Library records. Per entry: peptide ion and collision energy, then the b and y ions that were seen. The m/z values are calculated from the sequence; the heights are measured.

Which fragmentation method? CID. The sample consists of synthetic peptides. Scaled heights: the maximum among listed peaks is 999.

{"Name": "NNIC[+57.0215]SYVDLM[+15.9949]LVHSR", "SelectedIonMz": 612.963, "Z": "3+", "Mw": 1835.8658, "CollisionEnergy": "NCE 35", "peak_list": [[175.119, 3, "y1"], [200.109, 3, "y3(2+)"], [229.093, 75, "b2"], [249.643, 2, "y4(2+)"], [262.151, 9, "y2"], [306.185, 2, "y5(2+)"], [342.177, 104, "b3"], [379.703, 4, "y6(2+)"], [399.210, 16, "y3"], [436.245, 20, "y7(2+)"], [493.758, 25, "y8(2+)"], [498.278, 20, "y4"], [502.208, 12, "b4"], [543.292, 64, "y9(2+)"], [589.240, 11, "b5"], [611.362, 1, "y5"], [624.824, 60, "y10(2+)"], [668.340, 238, "y11(2+)"], [748.355, 999, "y12(2+)"], [752.303, 6, "b6"], [758.398, 5, "y6"], [788.368, 10, "b13(2+)"], [804.897, 704, "y13(2+)"], [851.372, 10, "b7"], [861.919, 24, "y14(2+)"], [871.482, 5, "y7"], [966.399, 4, "b8"], [986.509, 5, "y8"], [1079.483, 8, "b9"], [1085.577, 1, "y9"], [1226.518, 1, "b10"], [1248.641, 1, "y10"], [1335.673, 1, "y11"]]}

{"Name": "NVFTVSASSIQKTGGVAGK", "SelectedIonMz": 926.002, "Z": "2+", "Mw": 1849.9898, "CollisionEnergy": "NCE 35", "peak_list": [[275.171, 15, "y3"], [361.187, 37, "b3"], [374.240, 19, "y4"], [423.246, 5, "y9(2+)"], [431.261, 26, "y5"], [462.235, 46, "b4"], [488.283, 80, "y6"], [523.304, 35, "y11(2+)"], [561.303, 28, "b5"], [566.820, 12, "y12(2+)"], [589.330, 137, "y7"], [602.338, 49, "y13(2+)"], [645.854, 81, "y14(2+)"], [648.335, 59, "b6"], [682.364, 48, "b13(2+)"], [695.388, 39, "y15(2+)"], [717.425, 158, "y8"], [719.372, 48, "b7"], [739.386, 56, "b15(2+)"], [745.912, 133, "y16(2+)"], [788.920, 94, "b16(2+)"], [806.404, 59, "b8"], [819.446, 460, "y17(2+)"], [824.439, 56, "b17(2+)"], [845.484, 169, "y9"], [868.981, 107, "y18(2+)"], [893.436, 999, "b9"], [958.568, 137, "y10"], [1006.520, 53, "b10"], [1045.600, 224, "y11"], [1132.632, 411, "y12"], [1134.579, 37, "b11"], [1203.669, 319, "y13"], [1262.674, 16, "b12"], [1290.701, 594, "y14"], [1363.722, 86, "b13"], [1389.770, 130, "y15"], [1420.743, 21, "b14"], [1477.765, 31, "b15"], [1490.817, 118, "y16"], [1576.833, 74, "b16"], [1637.886, 53, "y17"], [1647.870, 56, "b17"], [1704.891, 26, "b18"], [1736.954, 6, "y18"]]}

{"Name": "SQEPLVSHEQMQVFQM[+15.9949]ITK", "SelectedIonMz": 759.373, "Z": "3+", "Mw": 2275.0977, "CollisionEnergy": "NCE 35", "peak_list": [[216.098, 21, "b2"], [248.160, 10, "y2"], [318.673, 2, "y5(2+)"], [345.140, 74, "b3"], [361.245, 6, "y3"], [392.207, 11, "y6(2+)"], [441.741, 10, "y7(2+)"], [442.193, 10, "b4"], [504.243, 7, "b9(2+)"], [505.771, 15, "y8(2+)"], [508.280, 21, "y4"], [555.277, 18, "b5"], [568.273, 22, "b10(2+)"], [571.291, 29, "y9(2+)"], [633.793, 32, "b11(2+)"], [635.320, 7, "y10(2+)"], [636.339, 51, "y5"], [654.346, 85, "b6"], [697.822, 85, "b12(2+)"], [699.841, 17, "y11(2+)"], [741.378, 105, "b7"], [747.356, 184, "b13(2+)"], [768.371, 11, "y12(2+)"], [783.407, 181, "y6"], [811.887, 163, "y13(2+)"], [820.891, 48, "b14(2+)"], [861.421, 47, "y14(2+)"], [878.437, 7, "b8"], [882.475, 78, "y7"], [884.920, 25, "b15(2+)"], [917.963, 21, "y15(2+)"], [958.438, 60, "b16(2+)"], [966.490, 999, "y16(2+)"], [1007.479, 16, "b9"], [1010.534, 48, "y8"], [1014.979, 62, "b17(2+)"], [1031.011, 566, "y17(2+)"], [1065.503, 87, "b18(2+)"], [1135.538, 13, "b10"], [1141.574, 17, "y9"], [1266.578, 13, "b11"], [1269.633, 5, "y10"], [1394.637, 4, "b12"], [1398.676, 1, "y11"], [1493.705, 4, "b13"], [1535.734, 2, "y12"], [1640.774, 1, "b14"], [1721.835, 1, "y14"]]}